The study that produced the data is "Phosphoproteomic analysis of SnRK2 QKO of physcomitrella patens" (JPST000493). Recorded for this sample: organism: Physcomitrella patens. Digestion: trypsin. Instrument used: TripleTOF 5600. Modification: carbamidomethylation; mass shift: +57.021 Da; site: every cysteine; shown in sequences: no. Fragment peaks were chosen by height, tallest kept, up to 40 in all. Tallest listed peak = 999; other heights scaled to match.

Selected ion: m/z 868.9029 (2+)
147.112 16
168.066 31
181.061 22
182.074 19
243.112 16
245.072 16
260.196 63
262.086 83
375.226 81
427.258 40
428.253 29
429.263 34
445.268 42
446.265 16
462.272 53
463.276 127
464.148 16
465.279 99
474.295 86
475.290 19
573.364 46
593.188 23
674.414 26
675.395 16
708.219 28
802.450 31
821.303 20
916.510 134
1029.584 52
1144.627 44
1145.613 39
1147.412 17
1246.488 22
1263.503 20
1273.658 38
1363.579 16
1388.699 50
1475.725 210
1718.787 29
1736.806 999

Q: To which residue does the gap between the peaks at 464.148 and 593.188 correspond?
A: gap=129.040; residue=glutamate (E); residue mass=129.043

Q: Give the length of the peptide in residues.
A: Length: 15 residues.

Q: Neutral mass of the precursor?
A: Evaluating 2 × (m/z − 1.00728) gives 1735.791 Da.

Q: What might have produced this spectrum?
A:
#1 NM[Oxidation]SDEDINQTVVDLK - 99%

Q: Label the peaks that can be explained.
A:
147.11,y1
260.20,y2
262.09,b2
375.23,y3
427.26,internal VVDL
428.25,internal QTVV
464.15,b4
474.30,y4
573.36,y5
593.19,b5
674.41,y6
708.22,b6
821.30,b7
916.51,y8
1029.58,y9
1144.63,y10
1147.41,b10-NH3
1246.49,b11-NH3
1263.50,b11
1273.66,y11
1388.70,y12
1475.73,y13
1736.81,precursor

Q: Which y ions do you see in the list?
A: y1, y2, y3, y4, y5, y6, y8, y9, y10, y11, y12 and y13.

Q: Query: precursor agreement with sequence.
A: Calculated m/z 868.9040 implies an error of -1.3 ppm.

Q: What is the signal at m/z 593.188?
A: m/z 593.188: b5, the first 5 residues (NMSDE), charge 1+.